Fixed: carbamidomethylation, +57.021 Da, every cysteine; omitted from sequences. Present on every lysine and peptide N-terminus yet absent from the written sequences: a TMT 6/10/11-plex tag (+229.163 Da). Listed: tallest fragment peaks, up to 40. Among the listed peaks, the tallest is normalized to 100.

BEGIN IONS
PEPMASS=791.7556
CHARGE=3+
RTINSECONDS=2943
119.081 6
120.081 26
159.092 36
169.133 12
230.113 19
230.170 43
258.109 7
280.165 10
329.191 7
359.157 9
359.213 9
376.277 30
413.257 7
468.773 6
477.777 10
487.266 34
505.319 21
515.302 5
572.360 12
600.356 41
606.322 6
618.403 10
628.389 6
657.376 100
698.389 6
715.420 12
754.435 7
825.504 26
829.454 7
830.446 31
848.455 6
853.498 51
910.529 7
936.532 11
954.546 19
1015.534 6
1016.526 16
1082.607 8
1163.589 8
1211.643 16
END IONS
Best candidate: EQLGPVTQEFWD[-18.0106]NLEK
Match probability: 0.85
PTMs: dehydration on D12
Calculated monoisotopic mass: 2372.2418 Da
Intensity explained: 79%
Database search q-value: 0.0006
Observed mass: 2372.245 Da
Stretches of unproven order: D12-N13
What each peak is: {"b4": 657.376, "b6": 853.498, "cleaved tag": 230.170, "b3": 600.356, "Imm-W": 159.092, "b2": 487.266, "y1": 376.277, "Imm-F": 120.081, "a6": 825.504, "y2": 505.319, "b7": 954.546, "int(TQ)": 230.113, "b9": 1211.643, "a3": 572.360, "y4-NH3": 715.420, "b7-H2O": 936.532, "y3": 618.403, "b1": 359.213, "int(TQE)": 359.157, "b8": 1082.607, "int(QE)": 258.109, "b5": 754.435, "y5": 829.454, "y6": 1015.534}

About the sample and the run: The sample was obtained from Homo sapiens. The sample: material: vitreous humor. Digest: trypsin. The mass spectrometer used was Orbitrap Exploris 480, with HCD as the fragmentation method.